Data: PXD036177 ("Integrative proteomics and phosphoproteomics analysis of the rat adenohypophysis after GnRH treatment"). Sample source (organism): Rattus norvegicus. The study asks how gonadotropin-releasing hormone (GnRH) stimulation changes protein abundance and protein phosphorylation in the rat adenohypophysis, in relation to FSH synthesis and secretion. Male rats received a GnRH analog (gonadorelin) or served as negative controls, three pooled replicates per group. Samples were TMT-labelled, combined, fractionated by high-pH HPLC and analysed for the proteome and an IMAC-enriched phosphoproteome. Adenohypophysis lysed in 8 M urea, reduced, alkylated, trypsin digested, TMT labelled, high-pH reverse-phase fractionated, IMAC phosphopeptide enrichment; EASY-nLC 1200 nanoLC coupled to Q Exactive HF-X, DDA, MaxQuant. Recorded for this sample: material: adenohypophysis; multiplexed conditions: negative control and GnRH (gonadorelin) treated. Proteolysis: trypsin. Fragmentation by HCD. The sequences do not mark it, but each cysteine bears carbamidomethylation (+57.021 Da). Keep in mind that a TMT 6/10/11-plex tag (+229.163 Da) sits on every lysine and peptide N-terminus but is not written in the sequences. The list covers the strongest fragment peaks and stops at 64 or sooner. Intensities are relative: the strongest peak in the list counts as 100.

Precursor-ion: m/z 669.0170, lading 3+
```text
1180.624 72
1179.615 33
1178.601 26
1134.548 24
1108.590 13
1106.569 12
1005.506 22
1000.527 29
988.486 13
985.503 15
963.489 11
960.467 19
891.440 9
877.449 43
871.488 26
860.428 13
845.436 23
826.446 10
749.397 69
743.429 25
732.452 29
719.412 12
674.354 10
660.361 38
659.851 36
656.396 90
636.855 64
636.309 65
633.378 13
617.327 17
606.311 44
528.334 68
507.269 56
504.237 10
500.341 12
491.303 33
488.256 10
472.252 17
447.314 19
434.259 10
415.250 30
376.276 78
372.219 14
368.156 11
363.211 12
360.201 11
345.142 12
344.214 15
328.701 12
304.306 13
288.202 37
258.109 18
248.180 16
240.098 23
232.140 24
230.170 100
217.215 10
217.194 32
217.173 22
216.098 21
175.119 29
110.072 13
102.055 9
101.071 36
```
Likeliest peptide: QGLQSQEQQLEFQGR
Estimated confidence: confident
From protein: 2'-5'-oligoadenylate synthase-like protein 1 (Oasl, G3V645) | Location: 464-478 | Taxon: Rattus norvegicus | Order not shown by the fragments: Q1-G2
Interpreted peaks:
immonium Q: 101.071
immonium E: 102.055
y1: 175.119
cleaved tag: 230.170
y2: 232.140
SQE internal: 345.142
y3: 360.201
b2: 415.250
a3: 500.341
y4: 507.269
b3: 528.334
y5: 636.309
b4: 656.396
b5: 743.429
y6: 749.397
y7-NH3: 860.428
b6: 871.488
y7: 877.449
y8-NH3: 988.486
b7: 1000.527
y8: 1005.506
y9: 1134.548